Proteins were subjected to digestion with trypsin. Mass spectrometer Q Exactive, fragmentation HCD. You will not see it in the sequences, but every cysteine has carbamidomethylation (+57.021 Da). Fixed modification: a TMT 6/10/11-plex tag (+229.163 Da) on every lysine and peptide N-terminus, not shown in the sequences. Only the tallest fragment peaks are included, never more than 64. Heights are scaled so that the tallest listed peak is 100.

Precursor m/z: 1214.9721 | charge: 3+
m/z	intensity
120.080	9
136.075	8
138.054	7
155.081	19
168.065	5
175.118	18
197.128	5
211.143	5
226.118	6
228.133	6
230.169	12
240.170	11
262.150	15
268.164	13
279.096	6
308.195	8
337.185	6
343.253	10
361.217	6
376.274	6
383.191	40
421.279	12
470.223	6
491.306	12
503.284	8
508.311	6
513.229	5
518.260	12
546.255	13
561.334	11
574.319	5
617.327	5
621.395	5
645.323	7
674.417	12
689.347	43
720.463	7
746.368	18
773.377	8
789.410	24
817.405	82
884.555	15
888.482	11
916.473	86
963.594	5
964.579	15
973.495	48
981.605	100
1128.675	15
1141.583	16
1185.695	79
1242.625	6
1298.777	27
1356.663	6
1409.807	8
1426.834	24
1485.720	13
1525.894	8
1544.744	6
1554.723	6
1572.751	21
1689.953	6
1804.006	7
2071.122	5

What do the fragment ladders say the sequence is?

Precursor m/z 1214.9721, charge 3+, neutral mass 3641.894 Da.

Reading from the C-terminal end, the y series starts at water plus a proton (19.018):
y1 175.118: +156.100 = R
y2 262.150: +87.032 = S
y3 361.217: +99.067 = V
y5 561.334: +200.117 = perhaps L/I + S, or T + V (order unknown)
y6 674.417: +113.083 = L/I
y8 884.555: +210.138 = perhaps L/I + P (order unknown)
y9 981.605: +97.050 = P
y10 1128.675: +147.070 = F
y11 1185.695: +57.020 = G
y12 1298.777: +113.082 = L/I
y13 1426.834: +128.057 = Q
y14 1525.894: +99.060 = V
Mass difference, last y ion to MH+: 2117.01 = a stretch that the mass alone does not identify

b series, read from the N-terminus, beginning at a proton (1.007):
b1 343.253: +342.246 = L/I with the terminal +229.16
b2 503.284: +160.031 = C(+57.02)
b3 574.319: +71.035 = A
b4 689.347: +115.028 = D
b5 746.368: +57.021 = G
b6 817.405: +71.037 = A
b7 916.473: +99.068 = V
b8 973.495: +57.022 = G
b10 1141.583: +168.088 = perhaps A + P (order unknown)
b11 1242.625: +101.042 = T
b12 1356.663: +114.038 = N
b13 1485.720: +129.057 = E
b14 1572.751: +87.031 = S

b 1572.751 plus y 1525.894 differs from the neutral mass plus two protons by 545.26 = a stretch that the mass alone does not identify

Partial sequence: LCADGAVG[gap 168.088]TNES[gap 545.26]VQLGFP[gap 210.138]L[gap 200.117]VSR. L stands for leucine or isoleucine, which have the same mass.

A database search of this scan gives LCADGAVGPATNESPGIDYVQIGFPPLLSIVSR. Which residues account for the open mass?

168.088 Da is PA, whose residues add up to 168.090.
545.26 Da is PGIDY, whose residues add up to 545.249.
210.138 Da is PL, whose residues add up to 210.137.
200.117 Da is SI, whose residues add up to 200.116.
The whole peptide comes to 3641.897 Da, against 3641.894 measured.

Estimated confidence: 0.99
Assigned peaks: 120.080 is imm. F, 136.075 is imm. Y, 155.081 is internal-GP, 175.118 is y1, 211.143 is internal-PL, 226.118 is internal-GPA, 228.133 is internal-VQ, 230.169 is tag ion, 262.150 is y2, 268.164 is internal-PGI, 279.096 is internal-DY, 308.195 is internal-PPL, 343.253 is b1, 361.217 is y3, 383.191 is internal-PGID, 421.279 is internal-PPLL, 491.306 is y9++, 503.284 is b2, 508.311 is internal-PPLLS, 513.229 is internal-PATNE, 546.255 is internal-PGIDY, 561.334 is y5, 574.319 is b3, 621.395 is internal-PPLLSI, 645.323 is internal-PGIDYV, 674.417 is y6, 689.347 is b4, 746.368 is b5, 789.410 is a6, 817.405 is b6, 884.555 is y8, 888.482 is a7, 916.473 is b7, 963.594 is y9-H2O, 964.579 is y9-NH3, 973.495 is b8, 981.605 is y9, 1128.675 is y10, 1141.583 is b10, 1185.695 is y11, 1242.625 is b11, 1298.777 is y12, 1356.663 is b12, 1409.807 is y13-NH3, 1426.834 is y13, 1485.720 is b13, 1525.894 is y14, 1544.744 is a14, 1554.723 is b14-H2O, 1572.751 is b14, 1804.006 is y16